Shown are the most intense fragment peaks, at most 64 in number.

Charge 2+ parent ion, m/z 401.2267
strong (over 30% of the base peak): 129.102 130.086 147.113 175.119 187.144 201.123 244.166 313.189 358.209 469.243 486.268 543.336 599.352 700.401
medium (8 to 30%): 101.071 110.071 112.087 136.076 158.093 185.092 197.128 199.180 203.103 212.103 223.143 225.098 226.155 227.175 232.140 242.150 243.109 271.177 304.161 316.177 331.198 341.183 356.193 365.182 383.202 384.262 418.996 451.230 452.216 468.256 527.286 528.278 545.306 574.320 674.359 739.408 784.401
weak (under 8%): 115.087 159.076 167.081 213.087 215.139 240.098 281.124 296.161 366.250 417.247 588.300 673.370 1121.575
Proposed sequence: TTLQNPK
Probability correct: 99%
Molecular formula: C34H60N10O12
Calculated monoisotopic mass: 800.4392 Da
Mass error: -0.5 ppm
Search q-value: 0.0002
Measured neutral mass: 800.439 Da
Order not fixed by the main ion series: none
Ions assigned: 147.113 y1; 244.166 y2; 358.209 y3; 486.268 y4; 599.352 y5; 700.401 y6; 203.103 b2; 129.102 y1-H2O; 130.086 y1-NH3; 226.155 y2-H2O; 341.183 y3-NH3; 468.256 y4-H2O; 469.243 y4-NH3; 185.092 b2-H2O; 356.193 int LQN; 101.071 Q immonium

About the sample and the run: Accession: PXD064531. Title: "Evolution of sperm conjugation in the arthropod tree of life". The sample: organism: Cuerna striata; material: spermatostyles (pooled from several males); extract: SDS-PAGE gel slice, in-gel tryptic digest; fraction: gel slice 2. Digestion protease: trypsin. These spectra were measured on Orbitrap Fusion Lumos.